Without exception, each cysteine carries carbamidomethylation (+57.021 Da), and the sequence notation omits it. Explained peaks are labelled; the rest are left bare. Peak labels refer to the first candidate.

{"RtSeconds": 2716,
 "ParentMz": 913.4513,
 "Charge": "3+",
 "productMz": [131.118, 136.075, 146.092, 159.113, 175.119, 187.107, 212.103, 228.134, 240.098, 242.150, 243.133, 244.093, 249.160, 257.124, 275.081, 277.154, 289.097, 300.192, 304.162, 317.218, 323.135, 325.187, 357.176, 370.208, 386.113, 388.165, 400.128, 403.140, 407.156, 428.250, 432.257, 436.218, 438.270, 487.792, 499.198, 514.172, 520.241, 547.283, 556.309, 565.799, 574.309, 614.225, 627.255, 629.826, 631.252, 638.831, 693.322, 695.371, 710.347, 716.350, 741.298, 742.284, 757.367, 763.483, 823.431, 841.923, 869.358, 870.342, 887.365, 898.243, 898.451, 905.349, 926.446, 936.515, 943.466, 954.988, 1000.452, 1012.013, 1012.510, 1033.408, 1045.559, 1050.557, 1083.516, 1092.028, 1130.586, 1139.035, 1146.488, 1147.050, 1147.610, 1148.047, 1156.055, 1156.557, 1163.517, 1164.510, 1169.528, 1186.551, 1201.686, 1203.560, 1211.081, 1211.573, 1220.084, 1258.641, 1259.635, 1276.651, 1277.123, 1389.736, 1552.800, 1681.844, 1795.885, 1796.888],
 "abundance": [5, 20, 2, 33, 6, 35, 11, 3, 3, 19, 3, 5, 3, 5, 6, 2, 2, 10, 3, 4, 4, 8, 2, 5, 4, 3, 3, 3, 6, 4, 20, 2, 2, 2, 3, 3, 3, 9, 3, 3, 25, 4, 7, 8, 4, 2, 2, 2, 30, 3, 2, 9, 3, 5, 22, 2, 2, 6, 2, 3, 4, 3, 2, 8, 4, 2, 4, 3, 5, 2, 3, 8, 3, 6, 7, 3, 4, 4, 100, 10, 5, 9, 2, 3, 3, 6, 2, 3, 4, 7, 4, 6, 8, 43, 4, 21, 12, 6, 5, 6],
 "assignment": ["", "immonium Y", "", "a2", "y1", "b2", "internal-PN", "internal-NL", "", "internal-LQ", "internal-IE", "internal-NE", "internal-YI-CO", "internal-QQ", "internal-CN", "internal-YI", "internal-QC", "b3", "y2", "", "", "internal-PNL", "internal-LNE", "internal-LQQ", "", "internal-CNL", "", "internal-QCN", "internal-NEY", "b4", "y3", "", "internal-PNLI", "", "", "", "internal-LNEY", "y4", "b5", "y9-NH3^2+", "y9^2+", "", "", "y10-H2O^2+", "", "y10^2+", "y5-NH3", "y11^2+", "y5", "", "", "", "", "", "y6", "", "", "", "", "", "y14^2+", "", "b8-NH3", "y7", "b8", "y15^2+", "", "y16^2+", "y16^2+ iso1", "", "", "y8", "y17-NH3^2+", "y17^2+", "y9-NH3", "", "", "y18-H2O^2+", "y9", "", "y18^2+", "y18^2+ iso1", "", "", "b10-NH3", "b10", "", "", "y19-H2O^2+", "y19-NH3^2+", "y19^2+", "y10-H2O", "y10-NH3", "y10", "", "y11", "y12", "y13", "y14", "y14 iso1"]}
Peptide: SVLQQCNLNEYIEPNLIYDKER
Match probability: 99%
Mods: only the fixed ones
Mass error: -2.2 ppm
Intensity explained: 83%
Bonds covered: 20 of 21
Residues the ladder does not order: S1-V2

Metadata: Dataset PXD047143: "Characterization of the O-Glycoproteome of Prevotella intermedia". Origin (species): Prevotella intermedia ATCC 25611 = DSM 20706. Experimental condition: strain: ATCC 25611. The sample was digested using trypsin. Which instrument? Orbitrap Fusion Lumos.